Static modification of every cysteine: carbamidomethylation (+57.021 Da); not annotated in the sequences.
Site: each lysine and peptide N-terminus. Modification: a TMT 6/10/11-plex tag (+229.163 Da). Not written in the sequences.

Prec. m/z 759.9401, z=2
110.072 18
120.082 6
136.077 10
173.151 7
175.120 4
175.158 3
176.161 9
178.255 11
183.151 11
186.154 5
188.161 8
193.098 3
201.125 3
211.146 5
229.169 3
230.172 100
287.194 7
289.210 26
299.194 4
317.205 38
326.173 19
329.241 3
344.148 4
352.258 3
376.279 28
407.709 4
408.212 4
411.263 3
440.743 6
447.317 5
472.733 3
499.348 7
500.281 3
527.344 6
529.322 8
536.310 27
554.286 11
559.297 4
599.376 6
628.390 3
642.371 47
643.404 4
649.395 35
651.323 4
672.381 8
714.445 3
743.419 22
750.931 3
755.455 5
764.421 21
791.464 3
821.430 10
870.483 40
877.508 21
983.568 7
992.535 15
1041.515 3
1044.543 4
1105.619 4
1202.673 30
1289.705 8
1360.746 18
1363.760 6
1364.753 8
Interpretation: SPLDIN[Deamidated]ICK
Reliability: 0.99
Calculated mass: 1517.8529 Da; Mass error: +8.4 ppm; Matched intensity: 66%; Cleavages seen: 8 of 8
Matched peaks: int. PL-CO (183.15), int. PL (211.15), cleaved tag (230.17), a1 (289.21), b1 (317.21), int. PLD (326.17), int. DIN[Deamidated] (344.15), y1 (376.28), a3 (499.35), b3 (527.34), y2 (536.31), int. PLDIN[Deamidated] (554.29), b4 (642.37), y3 (649.40), p-H2O^2 (750.93), b5 (755.46), y4 (764.42), b6 (870.48), y5 (877.51), b7 (983.57), y6 (992.54), y7 (1105.62), y8 (1202.67)

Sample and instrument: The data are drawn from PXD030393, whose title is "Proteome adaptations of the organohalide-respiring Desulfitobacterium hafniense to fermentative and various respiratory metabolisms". Sample species: Desulfitobacterium hafniense DCB-2. Sample conditions: strain: DCB-2; material: cells; extract: OFF-Gel peptide fraction; fraction: 01. The sample was digested using trypsin. Acquisition details: instrument Orbitrap Fusion Lumos, fragmentation HCD.